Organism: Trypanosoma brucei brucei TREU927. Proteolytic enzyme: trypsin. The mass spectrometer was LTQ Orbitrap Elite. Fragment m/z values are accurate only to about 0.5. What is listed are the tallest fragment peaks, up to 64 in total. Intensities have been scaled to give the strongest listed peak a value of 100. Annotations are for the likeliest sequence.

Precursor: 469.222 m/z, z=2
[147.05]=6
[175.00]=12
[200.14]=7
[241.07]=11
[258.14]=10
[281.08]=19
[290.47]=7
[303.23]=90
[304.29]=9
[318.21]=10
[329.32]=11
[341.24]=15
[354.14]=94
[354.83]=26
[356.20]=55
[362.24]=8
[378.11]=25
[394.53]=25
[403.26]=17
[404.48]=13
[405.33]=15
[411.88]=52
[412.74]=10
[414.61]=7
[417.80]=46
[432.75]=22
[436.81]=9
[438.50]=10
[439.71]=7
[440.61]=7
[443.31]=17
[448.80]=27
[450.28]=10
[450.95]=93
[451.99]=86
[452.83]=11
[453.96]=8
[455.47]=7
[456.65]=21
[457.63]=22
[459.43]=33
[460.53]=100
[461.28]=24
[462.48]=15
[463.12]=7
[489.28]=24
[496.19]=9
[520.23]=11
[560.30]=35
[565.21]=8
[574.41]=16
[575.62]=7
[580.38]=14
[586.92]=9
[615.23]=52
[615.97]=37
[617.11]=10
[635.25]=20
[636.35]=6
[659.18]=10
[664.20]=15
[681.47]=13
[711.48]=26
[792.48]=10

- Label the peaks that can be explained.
  prec-H2O 2+ = 460.53, y6 2+ = 354.14, y2 = 303.23, y7 2+ = 411.88, y5 = 560.30, b3 = 378.11, y4 = 489.28, b6 = 635.25, y1 = 175.00, b5 = 520.23, b6 iso1 = 636.35

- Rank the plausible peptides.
  * DDFAADKR (confident, 99%)

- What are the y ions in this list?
  y1, y2, y4, y5, y6 and y7.

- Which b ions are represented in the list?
  b3, b5 and b6.

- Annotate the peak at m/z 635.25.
  The ion observed at m/z 635.25 is b6. It represents the first 6 residues (DDFAAD), charge 1+.

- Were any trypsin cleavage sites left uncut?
  Yes; the enzyme missed 1, after K7.